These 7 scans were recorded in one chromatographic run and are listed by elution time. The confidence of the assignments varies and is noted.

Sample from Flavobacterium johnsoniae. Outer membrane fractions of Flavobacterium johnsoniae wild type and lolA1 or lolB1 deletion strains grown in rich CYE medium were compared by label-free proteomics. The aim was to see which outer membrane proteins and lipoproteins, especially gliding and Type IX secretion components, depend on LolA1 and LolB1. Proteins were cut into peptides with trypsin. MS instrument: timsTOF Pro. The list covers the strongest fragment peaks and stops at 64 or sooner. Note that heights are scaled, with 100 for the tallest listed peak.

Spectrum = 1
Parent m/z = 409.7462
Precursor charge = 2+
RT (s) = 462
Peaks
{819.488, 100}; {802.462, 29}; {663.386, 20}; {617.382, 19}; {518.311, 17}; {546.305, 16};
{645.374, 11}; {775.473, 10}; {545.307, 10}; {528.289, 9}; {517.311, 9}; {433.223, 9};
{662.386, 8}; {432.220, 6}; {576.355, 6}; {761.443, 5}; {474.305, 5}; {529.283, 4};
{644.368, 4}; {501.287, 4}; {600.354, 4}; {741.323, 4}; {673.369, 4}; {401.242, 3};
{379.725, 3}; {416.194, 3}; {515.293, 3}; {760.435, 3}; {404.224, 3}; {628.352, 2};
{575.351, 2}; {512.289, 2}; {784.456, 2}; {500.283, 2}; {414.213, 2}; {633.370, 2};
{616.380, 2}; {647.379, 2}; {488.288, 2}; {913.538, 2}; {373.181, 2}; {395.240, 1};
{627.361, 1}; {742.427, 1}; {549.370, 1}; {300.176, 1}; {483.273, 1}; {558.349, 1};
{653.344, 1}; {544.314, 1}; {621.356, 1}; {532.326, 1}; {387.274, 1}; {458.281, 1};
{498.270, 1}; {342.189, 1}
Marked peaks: 387.274 y3; 474.305 y4; 575.351 y5; 662.386 y6; 432.220 b4; 545.307 b5; 644.368 b6; 414.213 b4-18; 404.224 a4; 517.311 a5; 616.380 a6
Peptide candidates:
1) RSTSIVR: strong, 90%
Intensity explained: 14%

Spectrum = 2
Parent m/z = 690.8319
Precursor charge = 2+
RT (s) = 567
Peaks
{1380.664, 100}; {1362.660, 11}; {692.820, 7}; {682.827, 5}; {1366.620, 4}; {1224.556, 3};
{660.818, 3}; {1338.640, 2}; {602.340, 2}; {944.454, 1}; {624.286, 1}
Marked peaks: 602.340 y5; 1224.556 y11; 1380.664 precursor
Peptide candidates:
1) RSESFGDSSRPR: weak, 60%

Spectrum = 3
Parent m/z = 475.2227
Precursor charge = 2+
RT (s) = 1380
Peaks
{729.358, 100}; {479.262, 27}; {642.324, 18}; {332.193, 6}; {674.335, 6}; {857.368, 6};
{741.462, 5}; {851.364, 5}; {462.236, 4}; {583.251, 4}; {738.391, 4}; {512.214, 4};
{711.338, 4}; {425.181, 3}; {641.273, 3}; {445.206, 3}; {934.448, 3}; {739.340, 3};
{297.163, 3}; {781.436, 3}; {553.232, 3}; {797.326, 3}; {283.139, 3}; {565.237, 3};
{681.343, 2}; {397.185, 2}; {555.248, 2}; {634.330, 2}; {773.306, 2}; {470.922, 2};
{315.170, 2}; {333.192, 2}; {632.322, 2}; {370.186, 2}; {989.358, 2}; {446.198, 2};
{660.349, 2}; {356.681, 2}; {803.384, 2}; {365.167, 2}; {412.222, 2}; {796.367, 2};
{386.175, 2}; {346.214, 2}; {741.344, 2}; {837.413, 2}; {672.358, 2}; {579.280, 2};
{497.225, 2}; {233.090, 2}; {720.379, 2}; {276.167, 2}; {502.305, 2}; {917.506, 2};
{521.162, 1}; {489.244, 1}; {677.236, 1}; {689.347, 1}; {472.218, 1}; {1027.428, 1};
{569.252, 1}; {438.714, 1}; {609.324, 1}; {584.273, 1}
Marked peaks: 332.193 y3; 479.262 y4; 642.324 y5; 729.358 y6; 315.170 y3-17; 462.236 y4-17; 711.338 y6-18; 425.181 int. YFN; 512.214 int. SYFN
Peptide candidates:
1) GYSYFNAK: very strong, 99%
Intensity explained: 57%

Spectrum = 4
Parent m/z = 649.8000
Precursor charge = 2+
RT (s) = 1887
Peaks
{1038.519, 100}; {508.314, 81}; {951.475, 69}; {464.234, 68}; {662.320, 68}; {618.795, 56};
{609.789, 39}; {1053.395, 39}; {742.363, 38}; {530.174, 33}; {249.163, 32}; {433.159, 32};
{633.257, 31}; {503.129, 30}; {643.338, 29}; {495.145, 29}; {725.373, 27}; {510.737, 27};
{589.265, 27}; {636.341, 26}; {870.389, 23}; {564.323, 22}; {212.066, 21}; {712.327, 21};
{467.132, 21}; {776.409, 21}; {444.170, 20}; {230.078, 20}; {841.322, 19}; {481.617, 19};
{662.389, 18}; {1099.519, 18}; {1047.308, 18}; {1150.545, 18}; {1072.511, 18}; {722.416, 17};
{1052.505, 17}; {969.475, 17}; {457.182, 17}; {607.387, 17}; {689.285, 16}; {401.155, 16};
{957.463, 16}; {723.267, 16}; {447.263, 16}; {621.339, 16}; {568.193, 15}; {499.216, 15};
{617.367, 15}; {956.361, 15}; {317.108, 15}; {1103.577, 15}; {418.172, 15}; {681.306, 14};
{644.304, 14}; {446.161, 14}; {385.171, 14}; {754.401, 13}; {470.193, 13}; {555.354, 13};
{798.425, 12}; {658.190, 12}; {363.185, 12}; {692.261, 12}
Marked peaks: 508.314 y4; 607.387 y5; 1052.505 y9
Peptide candidates:
1) DMSNDEVFITK: strong, 90%
Intensity explained: 7%

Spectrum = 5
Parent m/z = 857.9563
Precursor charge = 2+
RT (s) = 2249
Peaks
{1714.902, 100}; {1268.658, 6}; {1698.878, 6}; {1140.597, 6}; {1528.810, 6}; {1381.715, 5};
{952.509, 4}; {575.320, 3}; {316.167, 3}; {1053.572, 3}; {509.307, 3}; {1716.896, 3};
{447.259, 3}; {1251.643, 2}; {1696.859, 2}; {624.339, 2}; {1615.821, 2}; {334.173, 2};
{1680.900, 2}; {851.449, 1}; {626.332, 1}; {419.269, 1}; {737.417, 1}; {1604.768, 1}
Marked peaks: 509.307 y4; 624.339 y5; 737.417 y6; 851.449 y7; 952.509 y8; 1053.572 y9; 1140.597 y10; 1268.658 y11; 1381.715 y12; 1528.810 y13; 1615.821 y14; 334.173 b3; 447.259 b4; 575.320 b5; 1251.643 y11-17; 316.167 b3-18; 1714.902 precursor
Peptide candidates:
1) VSFLQSTTNLDFSKK: very strong, 99%
Intensity explained: 90%

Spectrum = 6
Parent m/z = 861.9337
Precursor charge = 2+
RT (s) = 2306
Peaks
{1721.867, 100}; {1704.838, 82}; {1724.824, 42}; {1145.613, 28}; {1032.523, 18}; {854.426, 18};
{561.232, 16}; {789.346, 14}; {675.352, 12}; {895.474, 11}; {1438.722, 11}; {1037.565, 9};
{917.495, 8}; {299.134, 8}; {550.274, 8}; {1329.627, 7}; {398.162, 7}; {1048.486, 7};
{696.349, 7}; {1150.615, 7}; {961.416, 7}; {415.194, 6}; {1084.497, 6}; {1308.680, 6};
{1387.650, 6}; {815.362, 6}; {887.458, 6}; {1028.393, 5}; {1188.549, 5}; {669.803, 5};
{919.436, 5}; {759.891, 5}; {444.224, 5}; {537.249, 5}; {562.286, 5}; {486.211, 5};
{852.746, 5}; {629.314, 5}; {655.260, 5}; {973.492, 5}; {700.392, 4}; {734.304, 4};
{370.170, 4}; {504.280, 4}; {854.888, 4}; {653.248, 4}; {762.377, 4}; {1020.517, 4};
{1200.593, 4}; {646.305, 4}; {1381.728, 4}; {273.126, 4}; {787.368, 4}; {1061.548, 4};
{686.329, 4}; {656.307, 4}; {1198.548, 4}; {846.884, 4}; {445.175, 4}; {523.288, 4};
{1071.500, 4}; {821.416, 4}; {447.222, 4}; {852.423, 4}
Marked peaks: 562.286 y5; 917.495 y8; 1032.523 y9; 1145.613 y10; 1308.680 y11; 415.194 b5; 919.436 b9; 1048.486 b10; 787.368 y7-17; 398.162 b5-17; 561.232 b6-17; 789.346 b8-17; 1329.627 b13-17
Peptide candidates:
1) QSGAAYIDLELNATEK: strong, 90%
Intensity explained: 21%

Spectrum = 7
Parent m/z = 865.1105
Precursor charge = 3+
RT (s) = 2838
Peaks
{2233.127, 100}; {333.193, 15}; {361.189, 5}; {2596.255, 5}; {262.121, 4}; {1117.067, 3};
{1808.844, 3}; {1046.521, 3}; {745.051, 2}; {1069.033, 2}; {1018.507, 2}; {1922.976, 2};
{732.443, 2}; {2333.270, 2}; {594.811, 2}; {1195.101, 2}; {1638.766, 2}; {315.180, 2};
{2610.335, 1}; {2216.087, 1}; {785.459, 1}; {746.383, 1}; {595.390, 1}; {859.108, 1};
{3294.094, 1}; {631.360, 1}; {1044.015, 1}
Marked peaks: 1046.521 y10; 1638.766 y15; 1808.844 y17; 2233.127 y21; 1117.067 y21^2; 1195.101 y23^2; 262.121 b3; 361.189 b4; 785.459 b8; 2216.087 y21-17; 333.193 a4; 859.108 precursor-18^3
Peptide candidates:
1) GFGVPTLIAVHPENDPNGFGLDQAK: strong, 90%
Intensity explained: 84%